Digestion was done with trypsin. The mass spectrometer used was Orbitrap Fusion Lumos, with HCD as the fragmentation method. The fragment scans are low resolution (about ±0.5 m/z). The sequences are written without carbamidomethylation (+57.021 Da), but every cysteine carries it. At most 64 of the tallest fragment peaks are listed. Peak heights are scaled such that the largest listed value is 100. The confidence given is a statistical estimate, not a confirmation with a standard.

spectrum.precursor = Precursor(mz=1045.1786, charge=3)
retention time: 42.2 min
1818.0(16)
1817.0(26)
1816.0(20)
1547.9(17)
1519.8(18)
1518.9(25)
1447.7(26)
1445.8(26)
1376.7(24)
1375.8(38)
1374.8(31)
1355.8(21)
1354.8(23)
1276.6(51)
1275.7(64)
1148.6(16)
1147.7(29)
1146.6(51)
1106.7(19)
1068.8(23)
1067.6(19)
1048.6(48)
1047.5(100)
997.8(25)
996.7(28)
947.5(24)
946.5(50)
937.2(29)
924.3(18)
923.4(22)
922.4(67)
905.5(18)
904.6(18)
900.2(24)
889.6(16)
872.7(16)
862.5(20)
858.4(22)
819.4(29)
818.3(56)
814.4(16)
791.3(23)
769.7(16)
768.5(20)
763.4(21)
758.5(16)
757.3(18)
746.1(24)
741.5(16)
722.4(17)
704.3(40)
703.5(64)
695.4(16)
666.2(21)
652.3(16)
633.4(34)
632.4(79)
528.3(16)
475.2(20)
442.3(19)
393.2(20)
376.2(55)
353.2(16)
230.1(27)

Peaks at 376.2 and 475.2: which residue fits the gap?
Gap of 99.0 observed, consistent with residue mass 99.1 for valine (V).

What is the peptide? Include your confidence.
1. DIM[+15.9949]VSDNMPVLSPTATAVEVTQDAPNVFR | 0.98

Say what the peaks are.
1047.5: y9
632.4: y5
922.4: b8
703.5: y6
1275.7: y11
818.3: y7
376.2: b3
1146.6: y10
1276.6: y11 isotope
946.5: y8
1048.6: y9 isotope
633.4: y5 isotope
1374.8: y12
819.4: y7 isotope
1147.7: y10 isotope
1445.8: y13
1817.0: y17 isotope
947.5: y8 isotope
791.3: b7
923.4: b8 isotope
763.4: a7
1816.0: y17
475.2: b4
1106.7: y21 2+

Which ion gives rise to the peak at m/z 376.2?
The ion observed at m/z 376.2 is b3. It represents the first 3 residues (DIM), charge 1+.